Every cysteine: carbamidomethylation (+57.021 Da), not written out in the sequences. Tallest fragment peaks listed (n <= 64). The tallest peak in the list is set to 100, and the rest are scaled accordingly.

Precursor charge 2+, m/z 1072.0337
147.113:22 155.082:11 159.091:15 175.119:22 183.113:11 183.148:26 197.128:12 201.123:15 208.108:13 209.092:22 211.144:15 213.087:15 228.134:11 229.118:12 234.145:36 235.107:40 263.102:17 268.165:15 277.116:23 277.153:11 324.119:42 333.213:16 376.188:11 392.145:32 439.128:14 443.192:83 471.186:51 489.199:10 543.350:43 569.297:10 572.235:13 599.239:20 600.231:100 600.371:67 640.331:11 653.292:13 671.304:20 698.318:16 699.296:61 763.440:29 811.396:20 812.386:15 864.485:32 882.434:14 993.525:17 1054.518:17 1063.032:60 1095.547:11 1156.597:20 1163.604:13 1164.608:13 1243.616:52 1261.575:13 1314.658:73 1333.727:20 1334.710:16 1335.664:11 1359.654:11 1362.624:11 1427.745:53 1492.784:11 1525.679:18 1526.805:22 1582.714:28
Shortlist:
- QPDFEVLASYETYGPLVSK, 99%
Modifications: none
Formula: C99H147N21O32
Monoisotopic mass: 2142.0521 Da
Share of listed intensity explained: 76%
Backbone bonds with an ion: 13 of 18
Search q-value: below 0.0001
Protein match: Uncharacterized protein (PTTT1_LOCUS19524, A0A8J9TKH5)
Residues: 183-201
Peaks accounted for: b5-NH3 600.231, y12 1314.658, y6 600.371, b6-NH3 699.296, p-H2O^2 1063.032, y13 1427.745, y11 1243.616, b4-NH3 471.186, y5 543.350, b3-NH3 324.119, internal DF-CO 235.107, y2 234.145, internal DFE 392.145, y8 864.485, y7 763.440, b14-H2O 1582.714, internal PL-CO 183.148, internal FE 277.116, y14 1526.805, y1 147.113, b2-NH3 209.092, b7-H2O 811.396, y10 1156.597, b13-H2O 1525.679, internal DF 263.102, y9 993.525, b6-H2O 698.318, y3 333.213, internal GPL 268.165, internal EV-CO 201.123, internal PL 211.144, b7-NH3 812.386, internal PD 213.087, b8-H2O 882.434, b2-H2O 208.108, b11-H2O 1261.575, internal EV 229.118, b12-H2O 1362.624, internal FEV 376.188, internal GP 155.082, internal PDFE 489.199

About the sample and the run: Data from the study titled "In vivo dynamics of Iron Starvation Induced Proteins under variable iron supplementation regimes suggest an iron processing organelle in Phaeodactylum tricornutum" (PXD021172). Derived from Phaeodactylum tricornutum. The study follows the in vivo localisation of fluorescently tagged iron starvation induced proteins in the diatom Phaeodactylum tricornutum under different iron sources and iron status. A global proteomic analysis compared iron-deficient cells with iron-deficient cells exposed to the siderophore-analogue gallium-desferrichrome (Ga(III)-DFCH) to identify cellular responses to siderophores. Recorded for this sample: material: cells. Proteins were digested with trypsin. Measured on Q Exactive Plus.